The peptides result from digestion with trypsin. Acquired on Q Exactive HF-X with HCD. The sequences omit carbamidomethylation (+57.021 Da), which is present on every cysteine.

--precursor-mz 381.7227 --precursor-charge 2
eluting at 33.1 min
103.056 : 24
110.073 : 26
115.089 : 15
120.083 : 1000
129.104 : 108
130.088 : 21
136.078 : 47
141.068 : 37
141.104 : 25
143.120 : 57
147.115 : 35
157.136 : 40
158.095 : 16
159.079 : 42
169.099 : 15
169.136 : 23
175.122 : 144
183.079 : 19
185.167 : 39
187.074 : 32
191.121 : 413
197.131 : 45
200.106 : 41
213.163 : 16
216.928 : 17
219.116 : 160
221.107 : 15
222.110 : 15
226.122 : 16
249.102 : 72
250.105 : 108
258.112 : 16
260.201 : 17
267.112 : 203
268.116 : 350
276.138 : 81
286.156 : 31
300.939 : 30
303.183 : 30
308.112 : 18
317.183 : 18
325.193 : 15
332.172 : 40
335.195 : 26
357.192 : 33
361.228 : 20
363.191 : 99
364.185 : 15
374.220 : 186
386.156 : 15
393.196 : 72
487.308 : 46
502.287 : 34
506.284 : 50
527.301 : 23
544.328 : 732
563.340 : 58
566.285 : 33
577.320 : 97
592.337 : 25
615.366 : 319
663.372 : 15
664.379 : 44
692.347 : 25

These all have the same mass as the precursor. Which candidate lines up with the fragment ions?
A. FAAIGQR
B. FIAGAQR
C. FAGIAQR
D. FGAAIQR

C: FAGIAQR. The b and y ions that match come to 5 for A, 4 for B, 8 for C and 5 for D.

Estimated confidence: confident, 99%
Peak labels: 120.083 [Imm-F], 158.095 [y(1)-NH3], 175.122 [y(1)], 191.121 [a(2)], 200.106 [int(AQ)], 219.116 [b(2)], 276.138 [b(3)], 286.156 [y(2)-NH3], 303.183 [y(2)], 357.192 [y(3)-NH3], 374.220 [y(3)], 487.308 [y(4)], 527.301 [y(5)-NH3], 544.328 [y(5)], 615.366 [y(6)]
Likely co-fragmented peptide: ADALSMR/2 at m/z 382.20, with 187.074 [b(2)], 258.112 [b(3)], 393.196 [y(3)], 506.284 [y(4)], 577.320 [y(5)], 692.347 [y(6)]